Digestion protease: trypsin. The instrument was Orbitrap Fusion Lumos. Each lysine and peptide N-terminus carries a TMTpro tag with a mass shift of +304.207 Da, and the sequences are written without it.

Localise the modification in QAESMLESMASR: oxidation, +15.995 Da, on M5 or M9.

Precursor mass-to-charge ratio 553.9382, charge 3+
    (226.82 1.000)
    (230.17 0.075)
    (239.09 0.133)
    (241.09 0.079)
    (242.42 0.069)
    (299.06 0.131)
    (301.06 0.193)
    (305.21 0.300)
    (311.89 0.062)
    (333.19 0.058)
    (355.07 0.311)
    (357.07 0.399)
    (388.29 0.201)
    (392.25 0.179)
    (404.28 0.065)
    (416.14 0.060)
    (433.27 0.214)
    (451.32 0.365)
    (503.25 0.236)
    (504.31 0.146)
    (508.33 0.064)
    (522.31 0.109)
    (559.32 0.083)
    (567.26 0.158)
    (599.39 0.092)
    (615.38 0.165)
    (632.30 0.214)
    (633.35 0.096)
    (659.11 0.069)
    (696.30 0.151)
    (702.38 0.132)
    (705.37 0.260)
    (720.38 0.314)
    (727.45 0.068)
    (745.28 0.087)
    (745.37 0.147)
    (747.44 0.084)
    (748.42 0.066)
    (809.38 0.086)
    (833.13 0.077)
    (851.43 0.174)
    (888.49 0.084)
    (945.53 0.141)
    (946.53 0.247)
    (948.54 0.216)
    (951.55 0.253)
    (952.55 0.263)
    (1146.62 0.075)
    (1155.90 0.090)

Site = M9; peptide = QAESMLESM(+15.99)ASR. The assignment to M9 agrees with y5 at 567.26, y6 at 696.30 and b5 at 851.43, while the assignment to M5 does not.

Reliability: almost certain
Assigned peaks: {"720.38": "b4", "305.21": "whole tag", "503.25": "y5-CH4SO", "433.27": "b1", "632.30": "y6-CH4SO", "851.43": "b5", "567.26": "y5", "696.30": "y6", "504.31": "b2", "702.38": "b4-H2O", "633.35": "b3", "809.38": "y7", "333.19": "y3"}